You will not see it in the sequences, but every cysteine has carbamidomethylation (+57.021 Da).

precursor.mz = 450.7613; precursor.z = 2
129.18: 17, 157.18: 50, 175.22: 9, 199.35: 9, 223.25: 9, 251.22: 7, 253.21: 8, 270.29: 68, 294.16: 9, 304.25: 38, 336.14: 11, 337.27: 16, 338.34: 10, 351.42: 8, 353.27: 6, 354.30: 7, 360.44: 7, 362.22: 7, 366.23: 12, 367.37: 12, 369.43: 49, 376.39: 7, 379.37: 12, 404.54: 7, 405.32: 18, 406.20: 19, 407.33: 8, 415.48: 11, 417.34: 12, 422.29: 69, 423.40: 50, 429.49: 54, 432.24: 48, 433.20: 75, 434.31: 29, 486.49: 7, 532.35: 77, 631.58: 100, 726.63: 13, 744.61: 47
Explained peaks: y1 at 175.22, y2 at 304.25, y3 at 417.34, y4 at 532.35, y5 at 631.58, y6 at 744.61, b1 at 157.18, b2 at 270.29, b3 at 369.43, b2-NH3 at 253.21, b3-H2O at 351.42, a1 at 129.18
Suggested sequence: [Carbamyl]-ILVDLER
Certainty: good
Also possible: none close
Formula: C39H69N11O13
Mass error: +0.5 ppm
Bond coverage: 6 of 6
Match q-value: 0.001
Source protein: Glycogen phosphorylase, muscle form (Pygm, Q9WUB3)
Protein positions: 353-359
Species: Mus musculus
Observed mass: 899.508 Da
Residues whose order the peaks leave open: none

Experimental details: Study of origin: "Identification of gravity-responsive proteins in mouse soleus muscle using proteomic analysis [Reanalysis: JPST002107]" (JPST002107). Sampled organism(s): Mus musculus. Experimental condition: strain: C57BL/6J; material: soleus muscle; treatment: spaceflight. For digestion, trypsin was used. Mass spectrometer used: LTQ Orbitrap Elite. Fragments were measured at unit resolution, so match them within 0.5 m/z.